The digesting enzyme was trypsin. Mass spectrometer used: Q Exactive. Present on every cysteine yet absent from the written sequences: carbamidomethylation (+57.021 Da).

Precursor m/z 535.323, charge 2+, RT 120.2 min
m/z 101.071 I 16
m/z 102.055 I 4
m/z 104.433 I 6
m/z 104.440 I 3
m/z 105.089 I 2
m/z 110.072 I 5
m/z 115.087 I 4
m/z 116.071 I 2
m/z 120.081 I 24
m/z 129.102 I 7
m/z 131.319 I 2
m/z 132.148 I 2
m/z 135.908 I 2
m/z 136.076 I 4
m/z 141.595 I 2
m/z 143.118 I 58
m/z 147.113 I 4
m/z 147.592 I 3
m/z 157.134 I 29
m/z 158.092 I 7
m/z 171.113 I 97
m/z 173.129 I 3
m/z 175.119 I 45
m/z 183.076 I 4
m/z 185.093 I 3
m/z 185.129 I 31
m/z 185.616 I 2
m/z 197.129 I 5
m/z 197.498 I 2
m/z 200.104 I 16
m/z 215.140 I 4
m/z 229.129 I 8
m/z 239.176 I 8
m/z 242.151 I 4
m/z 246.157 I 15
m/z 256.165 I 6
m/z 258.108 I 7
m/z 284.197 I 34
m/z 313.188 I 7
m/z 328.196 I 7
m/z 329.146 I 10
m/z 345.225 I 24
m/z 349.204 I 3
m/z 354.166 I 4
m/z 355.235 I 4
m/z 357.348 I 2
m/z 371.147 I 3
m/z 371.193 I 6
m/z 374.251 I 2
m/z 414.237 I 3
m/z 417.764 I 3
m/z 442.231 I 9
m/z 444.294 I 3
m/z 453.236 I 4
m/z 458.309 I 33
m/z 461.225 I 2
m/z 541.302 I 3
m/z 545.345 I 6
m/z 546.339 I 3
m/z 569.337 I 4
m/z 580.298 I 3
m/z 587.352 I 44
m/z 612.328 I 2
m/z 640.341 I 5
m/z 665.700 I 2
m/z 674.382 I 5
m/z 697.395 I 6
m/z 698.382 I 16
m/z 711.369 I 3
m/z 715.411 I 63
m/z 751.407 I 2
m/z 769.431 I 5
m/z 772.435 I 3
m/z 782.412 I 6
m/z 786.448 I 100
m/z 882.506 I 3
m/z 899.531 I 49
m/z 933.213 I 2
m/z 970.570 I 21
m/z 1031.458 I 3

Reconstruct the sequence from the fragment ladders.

The precursor, m/z 535.323 with charge state 2+, has neutral mass 1068.631 Da.

y ladder, starting at 19.018 for water plus a proton, read from the C-terminus:
y1 175.119: +156.101 = R
y2 246.157: +71.038 = A
y3 345.225: +99.068 = V
y4 458.309: +113.084 = L/I
y5 587.352: +129.043 = E
y6 715.411: +128.059 = Q
y7 786.448: +71.037 = A
y8 899.531: +113.083 = L/I
y9 970.570: +71.039 = A
End of the y ladder to MH+: 99.07 = V

In the b series, reading runs from the N-terminus and begins at a proton (1.007):
b2 171.113: +170.106 = a gap that could be A + V, or G + L/I
b3 284.197: +113.084 = L/I
b4 355.235: +71.038 = A

Peptide match VALAQEIVAR; calc. mass 1068.629 Da. Note that the steps do not separate L from I.

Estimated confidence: 99%
Fragment assignments: 101.07 is Q immonium; 102.06 is E immonium; 143.12 is a2; 157.13 is int AL-CO; 158.09 is y1-NH3; 171.11 is b2; 175.12 is y1; 185.13 is int AL; 200.10 is int AQ; 229.13 is y2-NH3; 246.16 is y2; 256.17 is int ALA; 258.11 is int QE; 284.20 is b3; 313.19 is int LAQ; 328.20 is y3-NH3; 329.15 is int AQE; 345.23 is y3; 349.20 is y6-H2O++; 355.24 is b4; 371.19 is int QEI; 442.23 is int LAQE; 458.31 is y4; 569.34 is y5-H2O; 587.35 is y5; 697.40 is y6-H2O; 698.38 is y6-NH3; 715.41 is y6; 786.45 is y7; 882.51 is y8-NH3; 899.53 is y8; 970.57 is y9